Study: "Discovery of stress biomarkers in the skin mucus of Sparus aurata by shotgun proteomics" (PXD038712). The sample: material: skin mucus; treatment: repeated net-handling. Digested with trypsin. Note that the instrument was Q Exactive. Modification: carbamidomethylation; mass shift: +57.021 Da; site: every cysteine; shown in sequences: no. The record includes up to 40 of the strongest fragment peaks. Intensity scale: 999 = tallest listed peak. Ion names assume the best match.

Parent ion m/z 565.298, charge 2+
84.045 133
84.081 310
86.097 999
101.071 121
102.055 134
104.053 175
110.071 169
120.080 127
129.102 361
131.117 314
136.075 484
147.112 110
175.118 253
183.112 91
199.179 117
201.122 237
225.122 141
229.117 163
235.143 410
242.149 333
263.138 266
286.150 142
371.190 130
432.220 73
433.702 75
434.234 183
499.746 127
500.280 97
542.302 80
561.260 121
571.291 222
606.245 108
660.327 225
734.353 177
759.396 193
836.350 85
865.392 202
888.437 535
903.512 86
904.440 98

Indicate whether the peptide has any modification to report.
No modification to report.

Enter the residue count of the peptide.
9 residues.

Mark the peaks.
175.12 is y(1), 432.22 is y(3), 561.26 is y(4), 660.33 is y(5), 759.40 is y(6), 888.44 is y(7), 242.15 is b(2), 371.19 is b(3), 286.15 is y(2)-18, 499.75 is y(8)-18(2+), 225.12 is b(2)-17, 84.05 is E-18 immonium, 86.10 is L/I immonium, 101.07 is Q immonium, 102.06 is E immonium

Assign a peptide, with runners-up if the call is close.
{"LQEVVEQER": "99%"}